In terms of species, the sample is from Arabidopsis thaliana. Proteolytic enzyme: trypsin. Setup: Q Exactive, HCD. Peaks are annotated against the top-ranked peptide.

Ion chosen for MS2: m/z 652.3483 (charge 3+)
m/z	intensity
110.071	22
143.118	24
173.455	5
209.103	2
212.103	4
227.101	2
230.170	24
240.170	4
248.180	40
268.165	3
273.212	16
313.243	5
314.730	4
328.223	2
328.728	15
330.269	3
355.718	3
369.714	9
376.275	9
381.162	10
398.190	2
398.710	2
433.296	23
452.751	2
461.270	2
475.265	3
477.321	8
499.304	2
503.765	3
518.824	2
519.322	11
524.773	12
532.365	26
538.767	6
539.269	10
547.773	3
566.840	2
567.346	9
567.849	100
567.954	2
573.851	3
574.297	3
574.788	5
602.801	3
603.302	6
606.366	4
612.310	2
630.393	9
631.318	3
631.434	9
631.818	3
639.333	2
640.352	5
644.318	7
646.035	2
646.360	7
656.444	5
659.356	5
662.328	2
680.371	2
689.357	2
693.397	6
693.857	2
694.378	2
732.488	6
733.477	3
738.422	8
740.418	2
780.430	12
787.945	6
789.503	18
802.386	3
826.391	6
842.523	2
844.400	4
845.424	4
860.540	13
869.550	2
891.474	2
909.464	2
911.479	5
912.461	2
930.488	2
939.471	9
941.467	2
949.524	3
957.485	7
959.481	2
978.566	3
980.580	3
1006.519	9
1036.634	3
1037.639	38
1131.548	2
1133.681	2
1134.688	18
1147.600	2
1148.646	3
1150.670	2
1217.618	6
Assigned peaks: 376.28 = y1, 477.32 = y2, 606.37 = y3, 693.40 = y4, 780.43 = y5, 909.46 = y6, 1006.52 = y7, 503.77 = y7^2, 1217.62 = y9, 787.95 = y10^2, 381.16 = b1, 738.42 = b2, 369.71 = b2^2, 949.52 = b4, 475.27 = b4^2, 631.82 = b7^2, 891.47 = y6-H2O, 230.17 = whole tag
ID: [TMT6plex]-C[Trioxidation]K[TMT6plex]PNPESSETK[TMT6plex] (confidence 40%) / other (confidence 60%)